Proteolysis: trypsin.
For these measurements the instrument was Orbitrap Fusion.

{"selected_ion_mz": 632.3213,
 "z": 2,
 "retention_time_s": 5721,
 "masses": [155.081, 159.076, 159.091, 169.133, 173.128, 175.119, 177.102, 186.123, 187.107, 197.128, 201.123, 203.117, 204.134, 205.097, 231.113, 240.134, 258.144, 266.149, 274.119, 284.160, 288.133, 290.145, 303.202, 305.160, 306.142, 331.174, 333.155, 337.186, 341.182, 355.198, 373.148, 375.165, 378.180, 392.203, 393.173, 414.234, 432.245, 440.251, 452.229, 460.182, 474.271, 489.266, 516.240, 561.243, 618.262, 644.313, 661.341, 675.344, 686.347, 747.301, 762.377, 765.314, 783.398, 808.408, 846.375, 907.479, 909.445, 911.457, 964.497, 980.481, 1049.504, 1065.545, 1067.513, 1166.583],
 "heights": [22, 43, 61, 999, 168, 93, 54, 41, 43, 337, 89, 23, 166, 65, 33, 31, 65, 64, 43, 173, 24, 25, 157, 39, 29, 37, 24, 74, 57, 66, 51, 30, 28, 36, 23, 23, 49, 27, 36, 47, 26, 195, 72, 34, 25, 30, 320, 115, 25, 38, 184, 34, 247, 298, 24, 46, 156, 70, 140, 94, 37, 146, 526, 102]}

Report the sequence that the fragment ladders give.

Precursor at m/z 632.3213 and 2+, hence neutral mass 1262.628 Da.

The y ladder begins at 19.018 (water plus a proton) and is read from the C-terminus:
y2 204.134: +185.116 = a gap, perhaps G + K
y3 303.202: +99.068 = V
y4 432.245: +129.043 = E
y5 489.266: +57.021 = G
y6 675.344: +186.078 = W
y7 762.377: +87.033 = S
y8 909.445: +147.068 = F
y9 980.481: +71.036 = A
y10 1067.513: +87.032 = S
y11 1166.583: +99.070 = V
From the last y ion to the intact peptide (MH+): 97.05 = P

Reading the b ions from the N-terminus, with a proton (1.007) as the start:
b2 197.128: +196.121 = a gap, perhaps P + V
b3 284.160: +87.032 = S
b4 355.198: +71.038 = A

The steps fix PVSAFSWGEV{185.116}, where a mass stands for residues that they leave open.

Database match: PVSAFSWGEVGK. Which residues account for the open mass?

- GK: calculated 185.116, observed 185.116
The whole peptide comes to 1262.630 Da, against 1262.628 measured.

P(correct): 0.99
Peak assignments:
a2	169.133
y10	1067.513
b2	197.128
y5	489.266
y7	762.377
b3	284.160
y2	204.134
y3	303.202
y8	909.445
y6	675.344
y11	1166.583
y9	980.481
b4-18	337.186
b4	355.198
VSA internal	258.144
b3-18	266.149
immonium W	159.091
WGE internal	373.148
y4	432.245
SWGE internal	460.182
SA internal	159.076
SW internal	274.119
y2-17	187.107
y2-18	186.123
y10-18	1049.504
VSA-18 internal	240.134
SAF internal	306.142
SAF-18 internal	288.133
SAFS internal	393.173
y4-18	414.234